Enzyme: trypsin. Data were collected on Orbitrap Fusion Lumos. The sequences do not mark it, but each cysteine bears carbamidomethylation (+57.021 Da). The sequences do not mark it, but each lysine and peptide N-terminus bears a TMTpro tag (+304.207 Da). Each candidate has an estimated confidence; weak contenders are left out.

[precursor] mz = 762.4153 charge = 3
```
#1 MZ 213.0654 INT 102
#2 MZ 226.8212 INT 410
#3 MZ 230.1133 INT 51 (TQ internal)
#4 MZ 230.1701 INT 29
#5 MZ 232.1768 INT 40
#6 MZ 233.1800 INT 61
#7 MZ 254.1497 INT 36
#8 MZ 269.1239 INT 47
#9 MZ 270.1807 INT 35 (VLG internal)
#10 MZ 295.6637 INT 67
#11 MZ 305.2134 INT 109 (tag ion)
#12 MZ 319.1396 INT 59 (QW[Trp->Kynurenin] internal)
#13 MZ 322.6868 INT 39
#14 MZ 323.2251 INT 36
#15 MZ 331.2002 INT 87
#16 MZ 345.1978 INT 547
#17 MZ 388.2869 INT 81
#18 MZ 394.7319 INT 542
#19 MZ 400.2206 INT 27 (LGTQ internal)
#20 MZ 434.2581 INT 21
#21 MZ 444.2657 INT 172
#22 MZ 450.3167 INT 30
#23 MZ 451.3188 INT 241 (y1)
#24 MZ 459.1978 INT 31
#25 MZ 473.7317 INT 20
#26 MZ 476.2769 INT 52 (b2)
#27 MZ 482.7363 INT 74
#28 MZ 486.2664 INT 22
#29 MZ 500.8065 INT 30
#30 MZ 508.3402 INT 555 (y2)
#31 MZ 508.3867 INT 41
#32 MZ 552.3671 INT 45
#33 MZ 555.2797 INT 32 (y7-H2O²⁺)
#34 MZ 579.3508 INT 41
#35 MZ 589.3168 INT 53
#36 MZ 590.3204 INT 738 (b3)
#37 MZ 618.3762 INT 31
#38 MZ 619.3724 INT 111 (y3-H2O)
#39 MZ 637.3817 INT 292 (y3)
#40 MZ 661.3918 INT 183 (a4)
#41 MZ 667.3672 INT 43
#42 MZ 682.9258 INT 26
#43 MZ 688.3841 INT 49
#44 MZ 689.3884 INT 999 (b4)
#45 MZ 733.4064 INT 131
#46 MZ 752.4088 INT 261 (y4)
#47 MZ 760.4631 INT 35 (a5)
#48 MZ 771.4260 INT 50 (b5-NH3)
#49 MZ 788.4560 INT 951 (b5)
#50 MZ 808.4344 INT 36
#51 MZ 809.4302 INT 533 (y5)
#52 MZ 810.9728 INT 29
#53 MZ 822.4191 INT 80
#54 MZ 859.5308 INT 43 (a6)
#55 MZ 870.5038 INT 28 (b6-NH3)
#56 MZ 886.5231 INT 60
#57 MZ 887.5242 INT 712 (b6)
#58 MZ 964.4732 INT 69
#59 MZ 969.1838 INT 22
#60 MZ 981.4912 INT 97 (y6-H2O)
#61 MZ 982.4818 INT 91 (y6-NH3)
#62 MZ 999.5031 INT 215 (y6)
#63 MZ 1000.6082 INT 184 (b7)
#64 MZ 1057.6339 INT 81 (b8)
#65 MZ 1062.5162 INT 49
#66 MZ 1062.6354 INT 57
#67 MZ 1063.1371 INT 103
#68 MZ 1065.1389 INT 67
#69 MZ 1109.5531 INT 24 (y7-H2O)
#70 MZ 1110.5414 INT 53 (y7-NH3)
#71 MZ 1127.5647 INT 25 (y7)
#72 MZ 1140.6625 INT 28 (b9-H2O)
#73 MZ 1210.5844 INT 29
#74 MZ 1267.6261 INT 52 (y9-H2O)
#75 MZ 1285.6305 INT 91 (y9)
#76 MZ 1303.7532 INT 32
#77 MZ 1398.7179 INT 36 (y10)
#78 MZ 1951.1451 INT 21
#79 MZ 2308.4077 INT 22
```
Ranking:
1. GNNVVVLGTQW[Trp->Kynurenin]GDEGK, probability 90%
Modifications: oxidation to kynurenine on W11
Calculated monoisotopic mass: 2284.2309 Da
Mass error: -3.0 ppm
Bonds covered: 14 of 15
Observed mass: 2284.224 Da
Residues whose order the peaks leave open: G1-N2